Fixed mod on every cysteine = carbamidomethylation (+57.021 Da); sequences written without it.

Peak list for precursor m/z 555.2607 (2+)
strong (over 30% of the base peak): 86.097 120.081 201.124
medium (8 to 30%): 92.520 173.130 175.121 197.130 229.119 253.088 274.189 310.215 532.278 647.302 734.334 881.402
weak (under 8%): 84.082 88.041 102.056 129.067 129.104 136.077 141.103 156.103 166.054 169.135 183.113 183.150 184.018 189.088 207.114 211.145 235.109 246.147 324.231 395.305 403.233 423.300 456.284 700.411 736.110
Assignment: DIFSDEEVR (confident, 99%)
Calculated monoisotopic mass: 1108.5037 Da
Cleavages seen: 7 of 8
Precursor neutral mass: 1108.507 Da
Peptide ends: one end was not made by the enzyme
Explained peaks: 86.097 imm(L/I) | 88.041 a1 | 102.056 imm(E) | 120.081 imm(F) | 175.121 y1 | 201.124 a2 | 207.114 internal FS-CO | 229.119 b2 | 235.109 internal FS | 274.189 y2 | 403.233 y3 | 532.278 y4 | 647.302 y5 | 734.334 y6 | 881.402 y7

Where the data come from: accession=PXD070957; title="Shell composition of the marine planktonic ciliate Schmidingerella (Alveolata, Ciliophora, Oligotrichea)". Experimental condition: organism: Schmidingerella; strain: SPMC 176; material: shells; medium: artificial seawater with f/2 medium, fed Heterocapsa triquetra and Isochrysis galbana; extract: proteinase K then trypsin digest. The proteins had been digested by trypsin. These are HCD spectra acquired on Q Exactive.